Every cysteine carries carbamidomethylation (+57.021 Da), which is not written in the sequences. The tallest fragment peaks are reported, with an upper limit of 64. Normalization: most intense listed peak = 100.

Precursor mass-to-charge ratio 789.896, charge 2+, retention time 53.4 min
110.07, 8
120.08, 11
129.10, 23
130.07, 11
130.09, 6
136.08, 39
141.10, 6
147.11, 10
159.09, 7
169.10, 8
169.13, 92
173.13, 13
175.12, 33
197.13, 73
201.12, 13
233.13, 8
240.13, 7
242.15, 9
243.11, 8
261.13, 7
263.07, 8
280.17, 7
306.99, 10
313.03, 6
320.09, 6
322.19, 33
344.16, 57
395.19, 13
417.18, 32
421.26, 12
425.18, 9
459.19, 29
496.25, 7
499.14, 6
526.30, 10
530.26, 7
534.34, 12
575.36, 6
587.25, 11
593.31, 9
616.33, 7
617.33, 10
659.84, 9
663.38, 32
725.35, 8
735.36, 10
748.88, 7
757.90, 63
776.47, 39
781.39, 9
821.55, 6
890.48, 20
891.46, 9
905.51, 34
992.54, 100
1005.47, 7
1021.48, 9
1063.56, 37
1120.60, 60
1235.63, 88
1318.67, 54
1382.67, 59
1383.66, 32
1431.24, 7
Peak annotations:
m/z 175.12: y1
m/z 322.19: y2
m/z 421.26: y3
m/z 534.34: y4
m/z 663.38: y5
m/z 776.47: y6
m/z 905.51: y7
m/z 992.54: y8
m/z 1120.60: y10
m/z 1235.63: y11
m/z 1382.67: y12
m/z 197.13: b2
m/z 344.16: b3
m/z 459.19: b4
m/z 587.25: b6
m/z 1318.67: y12-64
m/z 280.17: b3-64
m/z 395.19: b4-64
m/z 169.13: a2
m/z 757.90: precursor-64(2+)
m/z 263.07: M(+15.99)D internal
m/z 320.09: M(+15.99)DG internal
m/z 120.08: imm F
Rank 1: PVM(+15.99)DGASEIELVFR
Posterior probability: 0.99
Next best: none
Modifications: oxidation on M3
Molecular formula: C69H111N17O23S
Share of listed intensity explained: 66%
Source protein: E3 ubiquitin-protein ligase RING2 (RNF2, Q99496)
Location: 218-231
Organism: Homo sapiens

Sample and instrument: The sample analysed here came from Homo sapiens. Fragmentation = HCD.